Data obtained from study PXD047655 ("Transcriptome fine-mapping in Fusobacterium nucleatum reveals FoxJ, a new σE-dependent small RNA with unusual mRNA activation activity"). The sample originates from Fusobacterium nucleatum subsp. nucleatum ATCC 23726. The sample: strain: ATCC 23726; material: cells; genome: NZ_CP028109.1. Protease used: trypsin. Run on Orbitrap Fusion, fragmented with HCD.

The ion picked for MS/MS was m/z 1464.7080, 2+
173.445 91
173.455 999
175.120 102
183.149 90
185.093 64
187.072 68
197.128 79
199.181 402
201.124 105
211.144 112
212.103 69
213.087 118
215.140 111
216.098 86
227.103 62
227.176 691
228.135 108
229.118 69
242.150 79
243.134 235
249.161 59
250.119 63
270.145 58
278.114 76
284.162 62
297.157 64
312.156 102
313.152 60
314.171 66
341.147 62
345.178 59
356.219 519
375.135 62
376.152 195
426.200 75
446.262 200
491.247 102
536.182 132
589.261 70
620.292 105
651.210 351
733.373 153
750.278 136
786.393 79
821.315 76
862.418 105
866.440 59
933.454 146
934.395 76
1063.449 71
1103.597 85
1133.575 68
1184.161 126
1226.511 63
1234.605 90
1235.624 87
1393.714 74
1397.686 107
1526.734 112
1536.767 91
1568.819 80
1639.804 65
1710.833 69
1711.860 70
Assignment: ILEIPYDC(cam)DVALEYTSLAELEENTK
Confidence: 99%
Runners-up: nothing close
Mods: carbamidomethylation on C8 | Calculated mass: 2927.3998 Da | Intensity explained: 45% | Bonds covered: 13 of 24 | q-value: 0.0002 | From protein: Disulfide isomerase (HMPREF0397_0026, D5R9Z1) | Protein positions: 715-739 | Measured neutral mass: 2927.401 Da | Stretches of unproven order: I4-V10, S16-L17, E22-K25
What each peak is: 491.25 = y4, 620.29 = y5, 733.37 = y6, 862.42 = y7, 933.45 = y8, 1133.58 = y10, 1234.61 = y11, 1397.69 = y12, 1526.73 = y13, 1639.80 = y14, 1710.83 = y15, 227.18 = b2, 356.22 = b3, 345.18 = y3-NH3, 199.18 = a2, 314.17 = internal ALE, 375.14 = internal C(cam)DV, 376.15 = internal PYD, 536.18 = internal PYDC(cam), 651.21 = internal PYDC(cam)D, 750.28 = internal PYDC(cam)DV